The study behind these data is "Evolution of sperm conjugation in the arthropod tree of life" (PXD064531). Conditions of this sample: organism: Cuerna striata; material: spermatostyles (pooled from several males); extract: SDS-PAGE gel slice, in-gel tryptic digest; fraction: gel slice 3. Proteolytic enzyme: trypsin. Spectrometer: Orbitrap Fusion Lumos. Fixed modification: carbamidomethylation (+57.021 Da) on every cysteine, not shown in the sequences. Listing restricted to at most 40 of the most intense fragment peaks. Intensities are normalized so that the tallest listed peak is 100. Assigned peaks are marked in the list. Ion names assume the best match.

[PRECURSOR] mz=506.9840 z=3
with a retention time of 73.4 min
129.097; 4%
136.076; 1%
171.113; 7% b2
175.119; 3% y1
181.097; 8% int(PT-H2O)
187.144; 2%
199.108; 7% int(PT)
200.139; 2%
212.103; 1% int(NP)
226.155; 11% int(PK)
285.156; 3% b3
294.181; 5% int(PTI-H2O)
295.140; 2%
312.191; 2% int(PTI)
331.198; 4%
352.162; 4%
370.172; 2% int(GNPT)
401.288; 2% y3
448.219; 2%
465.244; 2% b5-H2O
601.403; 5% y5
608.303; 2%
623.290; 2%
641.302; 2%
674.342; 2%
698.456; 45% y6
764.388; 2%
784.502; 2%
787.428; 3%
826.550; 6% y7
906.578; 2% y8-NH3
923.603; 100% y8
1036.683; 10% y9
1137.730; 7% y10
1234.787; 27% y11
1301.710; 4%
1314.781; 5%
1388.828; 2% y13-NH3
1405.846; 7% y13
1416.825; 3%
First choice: LGNPTIPKPSIILR
Estimated confidence: very strong
Elemental formula: C70H123N19O18; Calculated mass: 1517.9293 Da; Precursor mass error: +0.5 ppm; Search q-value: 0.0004; From protein: Amine oxidase domain-containing protein (g.28406, A0A1B6GBZ3); Position in protein: 451-464; Termini: one end was not made by the enzyme; Stretches of unproven order: S10-I11